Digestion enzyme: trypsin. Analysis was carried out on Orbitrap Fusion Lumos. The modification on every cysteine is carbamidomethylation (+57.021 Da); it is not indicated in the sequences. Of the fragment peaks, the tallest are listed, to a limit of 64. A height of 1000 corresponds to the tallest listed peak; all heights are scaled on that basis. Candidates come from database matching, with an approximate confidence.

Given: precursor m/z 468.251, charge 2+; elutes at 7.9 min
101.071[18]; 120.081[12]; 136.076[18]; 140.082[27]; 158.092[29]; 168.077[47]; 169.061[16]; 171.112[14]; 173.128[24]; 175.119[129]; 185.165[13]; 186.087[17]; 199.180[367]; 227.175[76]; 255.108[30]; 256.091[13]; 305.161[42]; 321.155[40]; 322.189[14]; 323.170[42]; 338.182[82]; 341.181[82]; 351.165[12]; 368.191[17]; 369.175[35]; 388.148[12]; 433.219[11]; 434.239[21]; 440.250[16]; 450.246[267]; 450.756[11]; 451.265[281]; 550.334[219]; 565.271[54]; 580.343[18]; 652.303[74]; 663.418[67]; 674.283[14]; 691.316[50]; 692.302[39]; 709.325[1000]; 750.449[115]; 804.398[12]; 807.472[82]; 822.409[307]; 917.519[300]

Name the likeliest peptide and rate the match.
1. ILGSDGAFR, probability 99%

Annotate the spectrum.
{"709.33": "y7", "199.18": "a2", "822.41": "y8", "450.25": "y4", "175.12": "y1", "227.18": "b2", "652.30": "y6", "565.27": "y5", "691.32": "y7-H2O", "305.16": "y2-NH3", "692.30": "y7-NH3", "158.09": "y1-NH3", "171.11": "internal LG", "322.19": "y2", "804.40": "y8-H2O", "120.08": "F immonium", "433.22": "y4-NH3"}

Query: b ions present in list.
b2.

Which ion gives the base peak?
The ion y7 gives the peak at m/z 709.325; it corresponds to the last 7 residues (GSDGAFR), charge 1+.

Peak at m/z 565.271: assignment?
m/z 565.271 = y5; the last 5 residues (DGAFR), charge 1+.

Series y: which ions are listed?
y1, y2, y4, y5, y6, y7 and y8.